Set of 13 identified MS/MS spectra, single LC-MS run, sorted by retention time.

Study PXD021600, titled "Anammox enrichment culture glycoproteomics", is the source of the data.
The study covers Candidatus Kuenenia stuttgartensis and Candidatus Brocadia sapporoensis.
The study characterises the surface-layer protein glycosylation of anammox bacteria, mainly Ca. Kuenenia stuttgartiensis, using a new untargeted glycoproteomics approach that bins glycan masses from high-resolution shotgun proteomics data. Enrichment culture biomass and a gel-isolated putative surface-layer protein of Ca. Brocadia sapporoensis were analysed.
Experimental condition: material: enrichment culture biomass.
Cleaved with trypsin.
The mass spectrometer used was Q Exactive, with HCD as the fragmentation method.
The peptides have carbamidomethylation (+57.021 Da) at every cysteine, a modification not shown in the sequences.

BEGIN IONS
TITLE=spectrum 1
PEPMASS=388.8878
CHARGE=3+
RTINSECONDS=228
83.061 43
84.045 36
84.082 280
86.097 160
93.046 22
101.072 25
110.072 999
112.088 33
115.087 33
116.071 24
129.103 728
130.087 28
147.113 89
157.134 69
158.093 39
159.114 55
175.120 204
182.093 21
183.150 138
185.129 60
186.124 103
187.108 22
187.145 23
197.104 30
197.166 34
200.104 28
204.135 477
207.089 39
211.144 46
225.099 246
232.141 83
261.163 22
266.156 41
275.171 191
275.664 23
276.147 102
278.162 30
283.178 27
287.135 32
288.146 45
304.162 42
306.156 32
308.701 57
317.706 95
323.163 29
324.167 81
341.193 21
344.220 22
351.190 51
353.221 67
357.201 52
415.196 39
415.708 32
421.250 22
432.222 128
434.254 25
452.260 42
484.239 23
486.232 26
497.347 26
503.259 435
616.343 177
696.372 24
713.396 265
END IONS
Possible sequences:
1) HSVKPLAQER: 0.99
Elemental formula: C50H85N17O15
Assignments: immonium E-H2O (84.045); immonium K-NH3 (84.082); immonium L/I (86.097); immonium Q (101.072); immonium H (110.072); immonium R-NH3 (112.088); LA-CO internal (157.134); y1-NH3 (158.093); SV-CO internal (159.114); y1 (175.120); PL-CO internal (183.150); LA internal (185.129); SV internal (187.108); a2 (197.104); AQ internal (200.104); b2-H2O (207.089); PL internal (211.144); b2 (225.099); b5-H2O++ (266.156); y2-NH3 (287.135); y2 (304.162); b3-H2O (306.156); b3 (324.167); y6++ (357.201); y3-NH3 (415.196); y7++ (421.250); y3 (432.222); b4-H2O (434.254); b4 (452.260); y4-NH3 (486.232); y4 (503.259); y5 (616.343); y6-NH3 (696.372); y6 (713.396)

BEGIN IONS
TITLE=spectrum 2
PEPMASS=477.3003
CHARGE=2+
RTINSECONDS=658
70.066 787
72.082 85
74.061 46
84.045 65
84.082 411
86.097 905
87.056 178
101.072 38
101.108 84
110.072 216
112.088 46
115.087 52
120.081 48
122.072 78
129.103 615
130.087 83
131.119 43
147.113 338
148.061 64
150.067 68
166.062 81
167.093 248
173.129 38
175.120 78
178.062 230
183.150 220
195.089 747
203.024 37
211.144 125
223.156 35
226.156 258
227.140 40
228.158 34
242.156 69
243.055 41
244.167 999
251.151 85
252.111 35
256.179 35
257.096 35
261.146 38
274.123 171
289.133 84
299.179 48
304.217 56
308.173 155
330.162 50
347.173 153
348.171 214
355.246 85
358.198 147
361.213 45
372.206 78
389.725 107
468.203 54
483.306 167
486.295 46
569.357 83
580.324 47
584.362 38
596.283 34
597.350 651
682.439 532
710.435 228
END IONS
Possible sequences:
1) RVVQNIPK: 0.99
Elemental formula: C42H76N14O11
Assignments: immonium P (70.066); immonium V (72.082); immonium Q-NH3 (84.045); immonium K-NH3 (84.082); immonium L/I (86.097); immonium N (87.056); immonium Q (101.072); immonium K (101.108); immonium R-NH3 (112.088); y1-H2O (129.103); y1-NH3 (130.087); y1 (147.113); IP-CO internal (183.150); IP internal (211.144); y2-H2O (226.156); y2-NH3 (227.140); b4++ (242.156); y2 (244.167); b2 (256.179); b5++ (299.179); b3 (355.246); b4 (483.306); a5 (569.357); b5-NH3 (580.324); b5 (597.350); a6 (682.439); b6 (710.435)

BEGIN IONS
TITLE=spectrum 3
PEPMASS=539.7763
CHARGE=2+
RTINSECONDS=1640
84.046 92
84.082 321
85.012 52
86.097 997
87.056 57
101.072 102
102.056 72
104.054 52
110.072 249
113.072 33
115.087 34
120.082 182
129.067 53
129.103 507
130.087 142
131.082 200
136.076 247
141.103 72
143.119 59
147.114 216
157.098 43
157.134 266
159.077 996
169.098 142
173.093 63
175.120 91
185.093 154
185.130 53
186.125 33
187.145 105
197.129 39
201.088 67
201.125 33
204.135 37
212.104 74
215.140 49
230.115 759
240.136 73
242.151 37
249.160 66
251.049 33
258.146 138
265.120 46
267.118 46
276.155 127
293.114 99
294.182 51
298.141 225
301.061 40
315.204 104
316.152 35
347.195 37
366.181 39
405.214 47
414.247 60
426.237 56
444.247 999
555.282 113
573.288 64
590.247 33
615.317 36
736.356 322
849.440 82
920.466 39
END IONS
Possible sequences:
1) TGAIYEPAEK: 0.99
Elemental formula: C48H75N11O17
Assignments: immonium E-H2O (84.046); immonium K-NH3 (84.082); immonium L/I (86.097); GA-CO internal (101.072); immonium E (102.056); GA internal (129.067); y1-H2O (129.103); y1-NH3 (130.087); a2 (131.082); immonium Y (136.076); PA-CO internal (141.103); y1 (147.114); AI-CO internal (157.134); b2 (159.077); PA internal (169.098); AE-CO internal (173.093); AI internal (185.130); AE internal (201.088); b3-H2O (212.104); b3 (230.115); GAI internal (242.151); y2-H2O (258.146); YE-CO internal (265.120); y2 (276.155); YE internal (293.114); EPA internal (298.141); y3 (347.195); GAIY internal (405.214); y4-H2O (426.237); y4 (444.247); y5-H2O (555.282); y5 (573.288); y6 (736.356); y7 (849.440)

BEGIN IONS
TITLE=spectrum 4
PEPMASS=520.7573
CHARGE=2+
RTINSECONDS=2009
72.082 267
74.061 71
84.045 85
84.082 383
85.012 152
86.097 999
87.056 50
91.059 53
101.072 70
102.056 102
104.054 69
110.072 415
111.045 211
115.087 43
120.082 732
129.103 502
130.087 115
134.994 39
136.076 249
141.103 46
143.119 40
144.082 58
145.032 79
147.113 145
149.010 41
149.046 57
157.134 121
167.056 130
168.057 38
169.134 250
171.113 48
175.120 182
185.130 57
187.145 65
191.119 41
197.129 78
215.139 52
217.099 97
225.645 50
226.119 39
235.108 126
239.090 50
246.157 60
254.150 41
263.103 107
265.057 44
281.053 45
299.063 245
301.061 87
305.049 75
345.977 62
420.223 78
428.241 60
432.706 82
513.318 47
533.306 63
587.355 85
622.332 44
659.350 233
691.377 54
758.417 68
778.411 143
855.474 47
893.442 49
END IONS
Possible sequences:
1) FDSGTLSTGR: 0.99
Elemental formula: C43H69N13O17
Assignments: immonium T (74.061); immonium L/I (86.097); immonium F (120.082); y1 (175.120); a2 (235.108); b2 (263.103); y4 (420.223); y5 (533.306); y7 (691.377); y8 (778.411); y9 (893.442)

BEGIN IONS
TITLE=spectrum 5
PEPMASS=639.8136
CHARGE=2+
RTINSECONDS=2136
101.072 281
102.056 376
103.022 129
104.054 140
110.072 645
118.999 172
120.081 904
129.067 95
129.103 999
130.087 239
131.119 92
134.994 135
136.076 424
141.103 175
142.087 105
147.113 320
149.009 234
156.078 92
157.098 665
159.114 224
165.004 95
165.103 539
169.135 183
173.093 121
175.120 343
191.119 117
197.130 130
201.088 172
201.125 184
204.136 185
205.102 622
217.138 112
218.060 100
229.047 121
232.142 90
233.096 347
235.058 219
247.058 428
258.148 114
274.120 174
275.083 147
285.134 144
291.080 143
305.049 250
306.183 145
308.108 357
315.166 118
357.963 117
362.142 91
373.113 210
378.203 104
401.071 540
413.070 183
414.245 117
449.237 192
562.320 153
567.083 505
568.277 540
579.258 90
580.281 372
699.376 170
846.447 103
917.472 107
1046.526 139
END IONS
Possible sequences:
1) TMEAFHIASSGK: 0.99
Elemental formula: C55H87N15O18S
Assignments: immonium E (102.056); immonium M (104.054); immonium H (110.072); immonium F (120.081); y1-H2O (129.103); y1-NH3 (130.087); y1 (147.113); y2 (204.136); a2 (205.102); b2 (233.096); b3 (362.142); y4 (378.203); y5 (449.237); y6 (562.320); y11-H2O++ (580.281); y7 (699.376); y8 (846.447); y9 (917.472); y10 (1046.526)

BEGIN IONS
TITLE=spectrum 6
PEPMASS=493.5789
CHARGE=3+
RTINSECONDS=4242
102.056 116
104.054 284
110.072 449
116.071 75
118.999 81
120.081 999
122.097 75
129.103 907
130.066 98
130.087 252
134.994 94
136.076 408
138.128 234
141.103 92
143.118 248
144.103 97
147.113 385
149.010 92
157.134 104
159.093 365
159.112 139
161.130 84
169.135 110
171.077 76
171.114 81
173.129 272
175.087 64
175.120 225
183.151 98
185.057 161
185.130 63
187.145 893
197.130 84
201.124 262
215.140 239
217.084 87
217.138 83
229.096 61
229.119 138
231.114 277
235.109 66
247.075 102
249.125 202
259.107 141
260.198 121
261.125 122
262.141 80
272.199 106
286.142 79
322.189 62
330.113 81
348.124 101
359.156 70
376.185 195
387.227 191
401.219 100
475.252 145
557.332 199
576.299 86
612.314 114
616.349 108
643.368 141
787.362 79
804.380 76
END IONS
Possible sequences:
1) TLMDTINNTVNDK: 0.99
Elemental formula: C60H103N17O24S
Assignments: immonium M (104.054); y1-H2O (129.103); y1-NH3 (130.087); y1 (147.113); a2 (187.145); b2-H2O (197.130); b2 (215.140); y2 (262.141); MDT-H2O internal (330.113); MDT internal (348.124); y3-NH3 (359.156); y3 (376.185); y4 (475.252); y5 (576.299); y7-NH3 (787.362); y7 (804.380)

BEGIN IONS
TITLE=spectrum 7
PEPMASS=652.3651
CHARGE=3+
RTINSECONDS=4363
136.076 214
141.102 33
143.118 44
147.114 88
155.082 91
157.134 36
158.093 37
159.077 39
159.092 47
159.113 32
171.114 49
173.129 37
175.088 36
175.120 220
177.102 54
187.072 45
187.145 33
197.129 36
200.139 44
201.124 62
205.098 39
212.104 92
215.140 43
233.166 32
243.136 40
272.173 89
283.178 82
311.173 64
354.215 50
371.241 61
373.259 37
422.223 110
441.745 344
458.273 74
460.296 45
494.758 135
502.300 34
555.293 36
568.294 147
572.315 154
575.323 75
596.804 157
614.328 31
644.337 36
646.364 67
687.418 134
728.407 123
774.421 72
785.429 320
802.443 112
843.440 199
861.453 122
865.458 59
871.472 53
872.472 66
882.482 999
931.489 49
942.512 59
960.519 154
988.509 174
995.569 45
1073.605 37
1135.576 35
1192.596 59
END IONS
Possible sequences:
1) KAFLDAQSVIPGGVNSPVR: 0.99
Elemental formula: C87H143N25O26
Assignments: PG internal (155.082); y1-NH3 (158.093); DA-CO internal (159.077); y1 (175.120); DA internal (187.072); PV internal (197.129); b2 (200.139); PGG internal (212.104); PGGV internal (311.173); y3-NH3 (354.215); y3 (371.241); b8-H2O++ (422.223); y9++ (441.745); y4 (458.273); b4 (460.296); y5-NH3 (555.293); y5 (572.315); b5 (575.323); b6 (646.364); y7 (728.407); b7 (774.421); y8 (785.429); b8-H2O (843.440); b8 (861.453); y9-NH3 (865.458); y9 (882.482); b9-H2O (942.512); b9 (960.519); y10 (995.569); b10 (1073.605)

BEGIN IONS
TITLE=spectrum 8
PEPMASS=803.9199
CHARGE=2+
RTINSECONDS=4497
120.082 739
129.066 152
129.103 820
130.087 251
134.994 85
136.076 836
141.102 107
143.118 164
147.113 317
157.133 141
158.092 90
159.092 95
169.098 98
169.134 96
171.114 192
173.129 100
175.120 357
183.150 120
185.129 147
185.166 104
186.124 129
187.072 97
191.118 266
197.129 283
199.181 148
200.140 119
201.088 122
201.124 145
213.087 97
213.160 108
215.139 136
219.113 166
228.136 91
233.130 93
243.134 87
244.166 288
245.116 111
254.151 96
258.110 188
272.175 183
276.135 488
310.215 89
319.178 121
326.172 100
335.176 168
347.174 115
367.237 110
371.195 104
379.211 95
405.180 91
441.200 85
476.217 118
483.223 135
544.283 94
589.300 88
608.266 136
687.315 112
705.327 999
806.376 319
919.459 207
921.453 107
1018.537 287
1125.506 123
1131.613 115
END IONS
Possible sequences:
1) AFGAEIVLTPGSEGMK: 0.90
Elemental formula: C71H115N17O23S
Assignments: immonium F (120.082); y1-H2O (129.103); y1-NH3 (130.087); y1 (147.113); a2 (191.118); b2 (219.113); GAE internal (258.110); b3 (276.135); a4 (319.178); y3 (335.176); b4 (347.174); GAEI internal (371.195); FGAE internal (405.180); b5 (476.217); b6 (589.300); y7-H2O (687.315); y7 (705.327); y8 (806.376); y9 (919.459); y10 (1018.537); y11 (1131.613)

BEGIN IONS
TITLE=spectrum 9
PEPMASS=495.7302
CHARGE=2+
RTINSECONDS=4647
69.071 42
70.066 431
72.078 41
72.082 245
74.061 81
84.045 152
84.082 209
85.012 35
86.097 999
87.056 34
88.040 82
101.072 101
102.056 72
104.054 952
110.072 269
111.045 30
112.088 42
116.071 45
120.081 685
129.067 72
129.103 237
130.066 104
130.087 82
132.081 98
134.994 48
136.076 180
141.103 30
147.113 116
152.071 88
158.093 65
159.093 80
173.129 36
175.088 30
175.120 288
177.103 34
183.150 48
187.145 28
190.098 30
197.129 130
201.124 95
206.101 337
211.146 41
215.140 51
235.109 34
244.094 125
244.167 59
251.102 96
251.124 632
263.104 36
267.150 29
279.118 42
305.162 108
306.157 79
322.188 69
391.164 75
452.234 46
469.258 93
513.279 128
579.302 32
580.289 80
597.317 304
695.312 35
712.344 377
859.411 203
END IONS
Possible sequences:
1) MFDQFFR: 0.99
Elemental formula: C47H63N11O11S
Assignments: immonium Q-NH3 (84.045); immonium D (88.040); immonium Q (101.072); immonium M (104.054); immonium R-NH3 (112.088); immonium F (120.081); y1-NH3 (158.093); y1 (175.120); FD-CO internal (235.109); DQ internal (244.094); a2 (251.124); FD internal (263.104); b2 (279.118); y2-NH3 (305.162); y2 (322.188); FDQ internal (391.164); y3-NH3 (452.234); y3 (469.258); y4-H2O (579.302); y4-NH3 (580.289); y4 (597.317); y5-NH3 (695.312); y5 (712.344); y6 (859.411)

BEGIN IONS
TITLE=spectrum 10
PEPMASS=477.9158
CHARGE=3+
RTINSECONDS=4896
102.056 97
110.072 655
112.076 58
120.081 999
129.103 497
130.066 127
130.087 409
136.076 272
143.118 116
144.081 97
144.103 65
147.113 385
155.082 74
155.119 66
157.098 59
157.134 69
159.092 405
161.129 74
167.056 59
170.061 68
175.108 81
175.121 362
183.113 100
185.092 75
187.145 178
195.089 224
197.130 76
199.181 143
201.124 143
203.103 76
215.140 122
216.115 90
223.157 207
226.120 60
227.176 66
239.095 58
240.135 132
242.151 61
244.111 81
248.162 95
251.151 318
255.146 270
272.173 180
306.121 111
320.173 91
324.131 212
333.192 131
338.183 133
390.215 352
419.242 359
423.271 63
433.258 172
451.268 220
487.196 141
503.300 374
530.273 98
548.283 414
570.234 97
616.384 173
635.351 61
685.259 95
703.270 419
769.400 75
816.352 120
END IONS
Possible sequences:
1) HGEYTDLLLGWK: 0.99
Elemental formula: C67H98N16O19
Assignments: immonium E (102.056); immonium H (110.072); y1-H2O (129.103); y1-NH3 (130.087); immonium Y (136.076); y1 (147.113); immonium W (159.092); b2 (195.089); b3-H2O (306.121); b3 (324.131); y2 (333.192); y3 (390.215); b4 (487.196); y4 (503.300); b5-H2O (570.234); y5 (616.384); b6-H2O (685.259); b6 (703.270); b7 (816.352)
Probably co-isolated: HISIFGNIEFPR/3 at m/z 477.26, with y1 (175.121); b2 (251.151); y2 (272.173); b3 (338.183); y3 (419.242); b4 (451.268); y4 (548.283); b7 (769.400)

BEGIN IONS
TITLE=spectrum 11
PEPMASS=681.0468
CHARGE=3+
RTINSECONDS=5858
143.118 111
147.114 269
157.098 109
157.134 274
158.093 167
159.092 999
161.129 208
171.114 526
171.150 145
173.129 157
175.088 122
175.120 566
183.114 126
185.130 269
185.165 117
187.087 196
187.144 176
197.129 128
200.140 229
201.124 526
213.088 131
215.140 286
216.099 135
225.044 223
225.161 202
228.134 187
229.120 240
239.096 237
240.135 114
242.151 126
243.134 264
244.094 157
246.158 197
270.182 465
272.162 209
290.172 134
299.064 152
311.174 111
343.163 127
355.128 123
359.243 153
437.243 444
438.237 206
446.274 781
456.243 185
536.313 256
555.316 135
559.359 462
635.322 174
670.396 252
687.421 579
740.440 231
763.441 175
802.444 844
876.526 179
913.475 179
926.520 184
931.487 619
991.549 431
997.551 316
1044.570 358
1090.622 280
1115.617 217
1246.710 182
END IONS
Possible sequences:
1) AKLQGEIWALEDQLSLAR: 0.99
Elemental formula: C91H149N25O28
Assignments: AL-CO internal (157.134); y1-NH3 (158.093); immonium W (159.092); LS-CO internal (173.129); y1 (175.120); b2-NH3 (183.114); AL internal (185.130); b2 (200.140); LS internal (201.124); EI-CO internal (215.140); DQ-CO internal (216.099); LQ internal (242.151); EI internal (243.134); DQ internal (244.094); y2 (246.158); SLA internal (272.162); y3 (359.243); y4 (446.274); y5 (559.359); y6-NH3 (670.396); y6 (687.421); b7 (740.440); y7 (802.444); y8-H2O (913.475); b8 (926.520); y8 (931.487); b9 (997.551); y9 (1044.570); y10 (1115.617)

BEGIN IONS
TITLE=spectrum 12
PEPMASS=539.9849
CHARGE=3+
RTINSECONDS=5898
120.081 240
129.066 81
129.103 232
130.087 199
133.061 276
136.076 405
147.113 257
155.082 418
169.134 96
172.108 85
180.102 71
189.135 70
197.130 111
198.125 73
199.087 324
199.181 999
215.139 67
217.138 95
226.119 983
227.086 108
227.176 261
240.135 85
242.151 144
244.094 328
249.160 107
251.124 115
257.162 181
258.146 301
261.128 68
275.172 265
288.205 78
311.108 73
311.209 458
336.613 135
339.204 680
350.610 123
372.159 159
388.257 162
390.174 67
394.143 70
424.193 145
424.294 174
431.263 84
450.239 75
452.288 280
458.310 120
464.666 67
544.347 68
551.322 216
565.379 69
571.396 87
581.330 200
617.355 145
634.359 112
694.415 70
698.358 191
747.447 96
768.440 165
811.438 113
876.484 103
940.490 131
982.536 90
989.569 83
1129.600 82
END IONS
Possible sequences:
1) LLPGALIELM[Oxidation]YIQK: 0.99
Elemental formula: C76H128N16O20S
Assignments: y1-H2O (129.103); y1-NH3 (130.087); immonium Y (136.076); y1 (147.113); a2 (199.181); PGA internal (226.119); b2 (227.176); GAL internal (242.151); y2-H2O (257.162); y2-NH3 (258.146); y2 (275.172); LPGA internal (339.204); y3 (388.257); LM[Oxidation]Y internal (424.193); a5 (424.294); b5 (452.288); y4 (551.322); PGALIE internal (581.330); y5-CH4SO (634.359); y5 (698.358); y6-CH4SO (747.447); y6 (811.438); y7-CH4SO (876.484); y7 (940.490); y8-CH4SO (989.569)

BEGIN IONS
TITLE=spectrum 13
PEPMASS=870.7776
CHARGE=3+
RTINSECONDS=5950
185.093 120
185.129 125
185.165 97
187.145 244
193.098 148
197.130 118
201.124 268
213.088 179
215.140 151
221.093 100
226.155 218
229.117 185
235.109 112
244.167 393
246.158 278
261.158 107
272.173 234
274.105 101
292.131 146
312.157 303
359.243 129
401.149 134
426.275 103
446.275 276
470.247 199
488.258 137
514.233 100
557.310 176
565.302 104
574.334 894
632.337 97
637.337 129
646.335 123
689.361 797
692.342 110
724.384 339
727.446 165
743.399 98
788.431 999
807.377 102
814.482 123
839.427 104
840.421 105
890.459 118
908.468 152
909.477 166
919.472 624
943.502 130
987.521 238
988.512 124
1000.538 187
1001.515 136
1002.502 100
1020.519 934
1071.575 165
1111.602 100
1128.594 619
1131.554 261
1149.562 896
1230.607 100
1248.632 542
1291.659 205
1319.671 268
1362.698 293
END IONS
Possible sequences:
1) KPTVSTLSEGAGYAVETMVDQSIAR: 0.99
Elemental formula: C111H184N30O40S
Assignments: IA internal (185.129); TL-CO internal (187.145); GY-CO internal (193.098); TL-H2O internal (197.130); TV internal (201.124); TL internal (215.140); GY internal (221.093); b2 (226.155); YA internal (235.109); y2 (246.158); SEG internal (274.105); AGY internal (292.131); y3 (359.243); b4 (426.275); y4 (446.275); y5-NH3 (557.310); y5 (574.334); b13++ (646.335); y6 (689.361); b7 (727.446); y7 (788.431); y8 (919.472); b10 (1000.538); y9-H2O (1002.502); y9 (1020.519); b11 (1071.575); b12 (1128.594); y10-H2O (1131.554); y10 (1149.562); y11 (1248.632); b13 (1291.659); y12 (1319.671); b14 (1362.698)